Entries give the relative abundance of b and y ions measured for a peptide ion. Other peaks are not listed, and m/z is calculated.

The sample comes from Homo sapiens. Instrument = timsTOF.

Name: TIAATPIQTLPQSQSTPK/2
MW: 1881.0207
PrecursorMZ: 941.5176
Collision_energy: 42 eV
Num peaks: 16
286.176 66 b3
345.213 39 y3
357.213 44 b4
432.245 57 y4
458.261 31 b5
555.314 32 b6
647.336 100 y6
796.456 30 b8
872.447 51 y8
897.504 25 b9
985.531 16 y9
1010.588 21 b10
1086.579 22 y10
1214.638 38 y11
1424.774 23 y13
1667.896 13 y16

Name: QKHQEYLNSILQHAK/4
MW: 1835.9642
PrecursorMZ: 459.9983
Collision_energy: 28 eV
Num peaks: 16
298.679 79 y5 2+
355.209 92 y3
355.221 24 y6 2+
394.220 63 b3
407.696 34 b6 2+
483.267 54 y4
512.301 100 y9 2+
521.259 60 b8 2+
522.278 59 b4
596.352 68 y5
621.317 56 b10 2+
651.321 39 b5
709.436 20 y6
814.384 17 b6
927.468 30 b7
1128.543 18 b9

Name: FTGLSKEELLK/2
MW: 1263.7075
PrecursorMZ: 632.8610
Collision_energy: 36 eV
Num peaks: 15
249.123 84 b2
260.197 26 y2
373.281 86 y3
506.261 48 b5
631.366 44 y5
634.356 60 b6
759.461 36 y6
763.398 92 b7
846.493 100 y7
892.441 66 b8
959.577 30 y8
1005.525 70 b9
1016.599 84 y9
1117.646 45 y10
1118.609 44 b10

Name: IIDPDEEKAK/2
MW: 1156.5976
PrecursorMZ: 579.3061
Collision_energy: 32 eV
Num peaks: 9
342.202 42 b3
346.245 25 y3
439.255 25 b4
604.330 33 y5
719.357 22 y6
816.410 100 y7
931.437 30 y8
1011.499 23 b9
1044.521 26 y9

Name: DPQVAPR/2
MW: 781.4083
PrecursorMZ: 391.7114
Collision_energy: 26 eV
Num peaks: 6
272.172 81 y2
341.146 44 b3
343.209 77 y3
440.214 52 b4
442.277 100 y4
608.304 22 b6

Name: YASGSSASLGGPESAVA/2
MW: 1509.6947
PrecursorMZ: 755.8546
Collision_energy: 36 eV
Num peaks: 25
235.108 20 b2
260.160 27 y3
322.140 20 b3
347.193 26 y4
379.161 21 b4
466.193 68 b5
553.225 40 b6
573.288 22 y6
624.262 42 b7
630.309 46 y7
687.331 36 y8
711.294 30 b8
800.415 28 y9
824.378 100 b9
881.400 23 b10
887.447 23 y10
938.421 55 b11
1035.474 24 b12
1045.516 19 y12
1132.548 20 y13
1164.517 20 b13
1189.570 12 y14
1251.549 26 b14
1276.602 29 y15
1322.586 11 b15

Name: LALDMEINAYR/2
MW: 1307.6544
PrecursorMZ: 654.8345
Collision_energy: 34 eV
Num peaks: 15
298.213 24 b3
338.182 10 y2
409.219 15 y3
413.239 33 b4
523.262 100 y4
544.280 13 b5
636.346 47 y5
673.323 26 b6
765.389 40 y6
896.429 12 y7
900.450 9 b8
971.487 6 b9
1011.456 55 y8
1124.541 57 y9
1195.578 7 y10

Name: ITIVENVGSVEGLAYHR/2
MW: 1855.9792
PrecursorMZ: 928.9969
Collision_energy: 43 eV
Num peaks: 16
328.223 69 b3
427.292 100 b4
475.241 83 y3
546.278 37 y4
670.377 35 b6
716.384 45 y6
769.445 59 b7
826.467 41 b8
845.426 93 y7
944.495 56 y8
1031.527 38 y9
1088.548 69 y10
1141.610 91 b11
1187.617 44 y11
1301.660 29 y12
1529.771 35 y14

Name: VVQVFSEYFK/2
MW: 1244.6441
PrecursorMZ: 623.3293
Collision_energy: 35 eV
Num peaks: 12
294.181 20 y2
327.203 47 b3
426.271 25 b4
457.245 21 y3
573.340 13 b5
586.287 36 y4
660.372 18 b6
673.319 45 y5
820.388 100 y6
919.456 98 y7
1047.515 46 y8
1146.583 16 y9

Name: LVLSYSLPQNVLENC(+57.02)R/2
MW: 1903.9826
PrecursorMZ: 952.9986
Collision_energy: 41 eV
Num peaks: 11
213.160 68 b2
413.276 100 b4
449.193 45 y3
578.235 26 y4
663.371 69 b6
691.319 41 y5
776.455 49 b7
904.431 81 y7
1032.489 27 y8
1115.609 54 b10
1129.542 39 y9

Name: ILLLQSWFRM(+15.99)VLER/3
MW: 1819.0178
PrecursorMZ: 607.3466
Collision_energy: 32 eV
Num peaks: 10
227.175 5 b2
340.259 3 b3
620.319 2 y9 2+
684.348 2 y10 2+
702.397 3 b11 2+
740.890 100 y11 2+
797.432 21 y12 2+
853.974 11 y13 2+
1304.718 1 b10
1480.773 2 y11

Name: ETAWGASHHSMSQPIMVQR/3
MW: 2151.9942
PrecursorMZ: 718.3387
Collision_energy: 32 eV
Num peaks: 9
533.286 80 y4
598.251 71 b11 2+
616.273 42 b6
743.423 66 y6
769.372 55 y13 2+
833.401 41 y15 2+
871.482 34 y7
926.441 100 y16 2+
961.959 49 y17 2+